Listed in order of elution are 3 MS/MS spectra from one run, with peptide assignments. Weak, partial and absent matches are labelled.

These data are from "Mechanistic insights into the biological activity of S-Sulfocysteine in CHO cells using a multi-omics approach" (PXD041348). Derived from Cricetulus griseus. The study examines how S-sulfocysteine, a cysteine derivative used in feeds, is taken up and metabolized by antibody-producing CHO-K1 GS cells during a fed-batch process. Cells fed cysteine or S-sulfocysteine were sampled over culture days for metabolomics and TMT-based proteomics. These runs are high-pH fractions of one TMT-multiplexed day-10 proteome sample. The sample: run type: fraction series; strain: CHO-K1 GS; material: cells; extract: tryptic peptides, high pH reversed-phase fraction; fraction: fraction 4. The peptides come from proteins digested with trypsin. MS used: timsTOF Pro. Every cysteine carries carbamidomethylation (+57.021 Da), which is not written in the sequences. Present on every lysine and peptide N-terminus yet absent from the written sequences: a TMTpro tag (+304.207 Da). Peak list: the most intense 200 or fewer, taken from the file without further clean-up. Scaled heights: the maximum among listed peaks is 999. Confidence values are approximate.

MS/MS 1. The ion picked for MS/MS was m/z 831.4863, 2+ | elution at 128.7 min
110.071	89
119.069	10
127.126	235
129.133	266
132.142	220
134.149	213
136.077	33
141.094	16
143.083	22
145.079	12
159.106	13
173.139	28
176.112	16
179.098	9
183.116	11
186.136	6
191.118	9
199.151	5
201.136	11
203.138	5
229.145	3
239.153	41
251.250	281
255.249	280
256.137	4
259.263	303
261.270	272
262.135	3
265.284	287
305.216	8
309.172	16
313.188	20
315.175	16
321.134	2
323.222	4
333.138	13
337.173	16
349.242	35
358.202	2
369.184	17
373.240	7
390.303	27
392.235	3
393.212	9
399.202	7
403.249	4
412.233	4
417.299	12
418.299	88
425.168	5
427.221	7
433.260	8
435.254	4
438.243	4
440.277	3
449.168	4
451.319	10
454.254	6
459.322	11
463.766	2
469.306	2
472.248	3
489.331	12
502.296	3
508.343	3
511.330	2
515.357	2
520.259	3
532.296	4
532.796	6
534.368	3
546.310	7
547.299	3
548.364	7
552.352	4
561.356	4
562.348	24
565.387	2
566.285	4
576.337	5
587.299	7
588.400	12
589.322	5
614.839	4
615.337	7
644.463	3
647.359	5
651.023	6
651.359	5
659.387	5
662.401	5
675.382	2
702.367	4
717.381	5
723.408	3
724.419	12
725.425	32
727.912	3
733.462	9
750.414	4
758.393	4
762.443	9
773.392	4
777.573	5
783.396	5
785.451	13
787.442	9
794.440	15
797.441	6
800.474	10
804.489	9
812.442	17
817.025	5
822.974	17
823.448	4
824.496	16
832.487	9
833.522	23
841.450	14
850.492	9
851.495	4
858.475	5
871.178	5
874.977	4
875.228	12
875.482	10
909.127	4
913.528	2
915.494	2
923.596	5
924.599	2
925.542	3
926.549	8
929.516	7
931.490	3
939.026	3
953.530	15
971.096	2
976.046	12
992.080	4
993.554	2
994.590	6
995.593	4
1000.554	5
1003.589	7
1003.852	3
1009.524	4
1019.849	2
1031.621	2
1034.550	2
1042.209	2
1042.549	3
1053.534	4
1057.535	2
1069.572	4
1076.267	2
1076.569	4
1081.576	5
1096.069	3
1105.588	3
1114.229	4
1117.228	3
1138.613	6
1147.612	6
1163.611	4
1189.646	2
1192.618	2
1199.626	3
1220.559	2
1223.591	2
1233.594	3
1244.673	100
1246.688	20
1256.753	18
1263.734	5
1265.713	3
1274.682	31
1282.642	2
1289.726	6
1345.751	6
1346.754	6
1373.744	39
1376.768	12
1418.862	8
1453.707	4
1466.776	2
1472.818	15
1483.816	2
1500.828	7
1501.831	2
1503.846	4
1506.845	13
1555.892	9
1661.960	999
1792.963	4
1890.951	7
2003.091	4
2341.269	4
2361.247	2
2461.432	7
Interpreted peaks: 546.31: y5, 659.39: y6, 787.44: y7, 858.48: y8, 929.52: y9, 1000.55: y10, 1147.61: y11, 1244.67: y12, 418.30: b1, 515.36: b2, 733.46: b4, 804.49: b5, 1003.59: b7, 358.20: y3-NH3, 472.25: y4-NH3, 841.45: y8-NH3, 390.30: a1, 822.97: precursor-NH3²⁺, 1661.96: precursor, 305.22: tag ion, 127.13: tag reporter, 129.13: tag reporter, 132.14: tag reporter, 134.15: tag reporter
Proposed sequence: LPFAAAQIGNSIR, about even

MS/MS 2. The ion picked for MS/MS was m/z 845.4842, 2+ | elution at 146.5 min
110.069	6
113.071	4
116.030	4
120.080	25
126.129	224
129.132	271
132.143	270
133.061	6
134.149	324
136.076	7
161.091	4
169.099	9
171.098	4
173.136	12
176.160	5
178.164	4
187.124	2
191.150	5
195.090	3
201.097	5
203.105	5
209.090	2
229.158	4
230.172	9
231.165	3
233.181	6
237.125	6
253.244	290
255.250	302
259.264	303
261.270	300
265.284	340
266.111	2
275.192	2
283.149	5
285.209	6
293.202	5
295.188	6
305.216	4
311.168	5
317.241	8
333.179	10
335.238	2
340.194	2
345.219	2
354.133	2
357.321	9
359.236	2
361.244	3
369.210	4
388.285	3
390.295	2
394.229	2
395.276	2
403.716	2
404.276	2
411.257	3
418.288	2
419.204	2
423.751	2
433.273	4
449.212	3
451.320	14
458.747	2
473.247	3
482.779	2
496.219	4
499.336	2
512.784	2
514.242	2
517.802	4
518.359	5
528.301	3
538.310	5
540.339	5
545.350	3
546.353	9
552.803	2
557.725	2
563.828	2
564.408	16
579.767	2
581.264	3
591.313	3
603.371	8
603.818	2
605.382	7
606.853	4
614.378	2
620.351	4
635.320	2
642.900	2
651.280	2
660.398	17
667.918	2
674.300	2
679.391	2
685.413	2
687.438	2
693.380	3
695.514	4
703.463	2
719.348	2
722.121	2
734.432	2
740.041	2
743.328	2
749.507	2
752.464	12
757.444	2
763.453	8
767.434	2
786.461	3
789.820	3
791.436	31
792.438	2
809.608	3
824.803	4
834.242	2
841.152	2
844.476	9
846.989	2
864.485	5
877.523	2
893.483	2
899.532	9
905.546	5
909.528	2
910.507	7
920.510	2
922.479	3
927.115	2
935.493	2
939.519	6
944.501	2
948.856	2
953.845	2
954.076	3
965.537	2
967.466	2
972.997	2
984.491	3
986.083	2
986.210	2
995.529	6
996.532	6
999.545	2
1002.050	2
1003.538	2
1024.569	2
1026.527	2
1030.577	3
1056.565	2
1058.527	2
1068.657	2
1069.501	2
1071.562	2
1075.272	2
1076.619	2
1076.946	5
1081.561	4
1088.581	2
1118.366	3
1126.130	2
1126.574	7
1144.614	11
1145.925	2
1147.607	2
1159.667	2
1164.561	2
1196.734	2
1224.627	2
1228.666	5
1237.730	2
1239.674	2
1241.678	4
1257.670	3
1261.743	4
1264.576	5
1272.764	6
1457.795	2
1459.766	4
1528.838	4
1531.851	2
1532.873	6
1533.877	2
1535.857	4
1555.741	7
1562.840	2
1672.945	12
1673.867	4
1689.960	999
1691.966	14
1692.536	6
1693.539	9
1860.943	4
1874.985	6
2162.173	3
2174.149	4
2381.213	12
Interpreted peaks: 451.32: y1, 564.41: y2, 752.46: y4, 899.53: y5, 1030.58: y6, 1144.61: y8, 433.27: b2, 546.35: b3, 603.37: b4, 660.40: b5, 791.44: b6, 995.53: b8, 1126.57: b9, 518.36: a3, 1689.96: precursor, 120.08: imm. F, 305.22: tag ion, 126.13: tag reporter, 129.13: tag reporter, 132.14: tag reporter, 134.15: tag reporter, 792.44: b6 iso1, 996.53: b8 iso1
Proposed sequence: GALGGMFGMLK, highly likely
Protein: Signal recognition particle receptor subunit alpha (Srpra, G3HFJ5)

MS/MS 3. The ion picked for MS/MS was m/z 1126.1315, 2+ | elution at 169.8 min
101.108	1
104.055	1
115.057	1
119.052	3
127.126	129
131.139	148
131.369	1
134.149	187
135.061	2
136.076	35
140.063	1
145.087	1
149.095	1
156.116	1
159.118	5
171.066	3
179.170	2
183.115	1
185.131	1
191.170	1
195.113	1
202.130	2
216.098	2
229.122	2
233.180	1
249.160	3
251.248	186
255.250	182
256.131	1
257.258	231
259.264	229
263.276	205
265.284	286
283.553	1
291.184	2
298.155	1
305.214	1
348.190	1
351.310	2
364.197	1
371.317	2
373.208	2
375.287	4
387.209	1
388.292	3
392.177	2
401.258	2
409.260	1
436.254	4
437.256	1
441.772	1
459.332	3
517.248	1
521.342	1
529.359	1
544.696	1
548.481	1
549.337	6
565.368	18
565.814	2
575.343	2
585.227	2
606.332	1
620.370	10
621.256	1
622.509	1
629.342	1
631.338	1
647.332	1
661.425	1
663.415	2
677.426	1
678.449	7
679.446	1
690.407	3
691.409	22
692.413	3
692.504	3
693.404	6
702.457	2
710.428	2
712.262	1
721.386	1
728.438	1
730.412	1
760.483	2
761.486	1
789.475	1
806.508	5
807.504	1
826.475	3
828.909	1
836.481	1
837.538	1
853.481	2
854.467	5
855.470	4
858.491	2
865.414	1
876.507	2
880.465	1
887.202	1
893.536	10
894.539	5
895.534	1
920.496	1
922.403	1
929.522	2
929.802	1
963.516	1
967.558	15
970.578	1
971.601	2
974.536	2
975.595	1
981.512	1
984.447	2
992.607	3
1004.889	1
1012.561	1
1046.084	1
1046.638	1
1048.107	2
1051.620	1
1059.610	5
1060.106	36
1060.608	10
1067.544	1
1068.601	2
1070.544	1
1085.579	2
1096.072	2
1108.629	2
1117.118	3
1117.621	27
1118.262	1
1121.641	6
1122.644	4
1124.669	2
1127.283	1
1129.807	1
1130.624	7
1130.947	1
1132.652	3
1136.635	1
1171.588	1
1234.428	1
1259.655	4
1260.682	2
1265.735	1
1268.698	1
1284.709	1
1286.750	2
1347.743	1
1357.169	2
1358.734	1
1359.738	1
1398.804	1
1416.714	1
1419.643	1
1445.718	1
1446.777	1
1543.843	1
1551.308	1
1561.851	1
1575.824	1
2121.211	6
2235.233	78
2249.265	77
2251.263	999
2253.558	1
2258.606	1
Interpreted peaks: 565.37: y2, 678.45: y3, 806.51: y4, 893.54: y5, 992.61: y6, 1121.64: y7, 1284.71: y8, 436.25: b1, 549.34: b2, 620.37: b3, 691.41: b4, 854.47: b5, 967.56: b6, 1130.62: b7, 1259.66: b8, 1358.73: b9, 1060.11: b13²⁺, 661.43: y3-NH3, 789.48: y4-NH3, 876.51: y5-NH3, 975.60: y6-NH3, 690.41: y9-H2O²⁺, 1543.84: y10-NH3, 836.48: b5-H2O, 521.34: a2, 663.42: a4, 1117.12: precursor-H2O²⁺, 1117.62: precursor-NH3²⁺, 2251.26: precursor, 104.06: imm. M, 136.08: imm. Y, 305.21: tag ion, 127.13: tag reporter, 131.14: tag reporter, 134.15: tag reporter, 437.26: b1 iso1, 679.45: y3 iso1, 692.41: b4 iso1, 807.50: y4 iso1, 855.47: b5 iso1, 894.54: y5 iso1, 1060.61: b13²⁺ iso1, 1122.64: y7 iso1, 1359.74: b9 iso1
Proposed sequence: MLAAYLYEVSQLKN, highly likely
Protein: Cytosolic non-specific dipeptidase (Cndp2, G3I692)